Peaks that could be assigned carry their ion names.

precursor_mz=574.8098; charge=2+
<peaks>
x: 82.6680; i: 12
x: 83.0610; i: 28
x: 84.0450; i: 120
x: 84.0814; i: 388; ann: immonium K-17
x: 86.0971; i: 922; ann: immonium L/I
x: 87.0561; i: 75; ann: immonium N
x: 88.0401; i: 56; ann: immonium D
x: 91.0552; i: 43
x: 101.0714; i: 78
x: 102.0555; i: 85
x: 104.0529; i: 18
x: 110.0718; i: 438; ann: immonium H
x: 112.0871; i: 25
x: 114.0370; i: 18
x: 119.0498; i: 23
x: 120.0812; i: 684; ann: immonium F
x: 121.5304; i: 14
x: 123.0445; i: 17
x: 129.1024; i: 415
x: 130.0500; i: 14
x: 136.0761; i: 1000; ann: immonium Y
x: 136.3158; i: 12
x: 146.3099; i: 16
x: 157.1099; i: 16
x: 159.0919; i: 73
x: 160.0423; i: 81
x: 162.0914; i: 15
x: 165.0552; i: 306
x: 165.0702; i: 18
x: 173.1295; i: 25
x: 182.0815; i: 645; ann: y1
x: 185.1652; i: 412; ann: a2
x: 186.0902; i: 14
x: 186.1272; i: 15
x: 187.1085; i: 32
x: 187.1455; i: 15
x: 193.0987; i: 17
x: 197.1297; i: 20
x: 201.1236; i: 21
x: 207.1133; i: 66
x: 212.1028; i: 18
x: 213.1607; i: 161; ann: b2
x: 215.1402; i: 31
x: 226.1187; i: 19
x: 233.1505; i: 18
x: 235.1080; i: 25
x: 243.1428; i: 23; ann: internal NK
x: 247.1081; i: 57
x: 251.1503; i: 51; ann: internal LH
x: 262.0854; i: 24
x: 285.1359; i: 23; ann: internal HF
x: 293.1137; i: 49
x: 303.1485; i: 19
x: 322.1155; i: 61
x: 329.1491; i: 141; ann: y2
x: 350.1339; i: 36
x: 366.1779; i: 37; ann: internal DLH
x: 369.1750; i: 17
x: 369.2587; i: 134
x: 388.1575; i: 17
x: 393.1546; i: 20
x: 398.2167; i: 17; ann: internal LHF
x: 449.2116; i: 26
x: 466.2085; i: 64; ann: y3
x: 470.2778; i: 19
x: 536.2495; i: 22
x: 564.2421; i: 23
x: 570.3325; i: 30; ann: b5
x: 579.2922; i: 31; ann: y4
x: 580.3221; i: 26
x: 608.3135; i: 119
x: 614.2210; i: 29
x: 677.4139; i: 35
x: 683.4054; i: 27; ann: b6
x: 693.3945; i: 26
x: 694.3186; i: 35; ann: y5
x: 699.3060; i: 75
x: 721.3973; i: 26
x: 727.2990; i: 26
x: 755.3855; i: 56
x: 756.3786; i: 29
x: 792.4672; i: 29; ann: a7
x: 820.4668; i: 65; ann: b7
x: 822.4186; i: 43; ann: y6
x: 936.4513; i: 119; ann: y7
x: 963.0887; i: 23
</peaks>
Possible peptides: {"VLNKDLHFY": 0.99}
Theoretical neutral mass: 1147.6026 Da
Share of listed intensity explained: 67%
Bond coverage: 7 of 8
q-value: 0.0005
Source protein: Very large A-kinase anchor protein (CRYBG3, Q68DQ2)
Protein positions: 2776-2784
Order taken from the database: V1-L2

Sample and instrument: The sample was prepared from Homo sapiens. The peptides under study were measured in the absence of a protease digestion step. The measurements were made on orbitrap.